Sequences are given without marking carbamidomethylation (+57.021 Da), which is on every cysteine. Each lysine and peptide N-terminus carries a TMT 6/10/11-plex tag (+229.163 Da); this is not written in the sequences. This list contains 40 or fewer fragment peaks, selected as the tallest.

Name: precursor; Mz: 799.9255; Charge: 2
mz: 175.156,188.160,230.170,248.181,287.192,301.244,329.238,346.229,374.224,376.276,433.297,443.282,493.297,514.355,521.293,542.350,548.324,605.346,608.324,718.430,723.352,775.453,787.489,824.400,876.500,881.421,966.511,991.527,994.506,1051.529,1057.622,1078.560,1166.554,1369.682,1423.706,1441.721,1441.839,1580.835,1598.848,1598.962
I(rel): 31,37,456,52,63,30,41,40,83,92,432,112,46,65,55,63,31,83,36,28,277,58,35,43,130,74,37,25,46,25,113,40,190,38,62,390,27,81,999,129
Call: GSFSDTGLGDGK, near certain, 99%
Monoisotopic mass: 1597.8353 Da
Mass error: +0.7 ppm
Share of listed intensity explained: 72%
Bonds covered: 11 of 11
Protein match: Thyroid hormone receptor-associated protein 3 (THRAP3, Q9Y2W1)
Neutral mass: 1597.836 Da
Residues whose order the peaks leave open: none
Peak labels:
* 1598.848 = parent
* 230.170 = whole tag
* 433.297 = y2
* 723.352 = b5
* 1166.554 = b10
* 876.500 = y7
* 376.276 = y1
* 374.224 = b2
* 605.346 = y4
* 881.421 = b7
* 287.192 = b1
* 775.453 = y6
* 521.293 = b3
* 994.506 = b8
* 493.297 = a3
* 824.400 = b6
* 346.229 = a2
* 1078.560 = y9
* 966.511 = a8
* 608.324 = b4
* 548.324 = y3
* 718.430 = y5
* 991.527 = y8
* 1051.529 = b9

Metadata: Sample origin: Homo sapiens. Recorded for this sample: material: esophageal biopsy; multiplexed: Barrett's esophagus, paired adjacent normal and non-Barrett's control biopsies. Proteolytic enzyme: trypsin. The data come from Q Exactive HF-X. Fragment peaks have been charge-reduced to 1+ wherever their charge could be determined.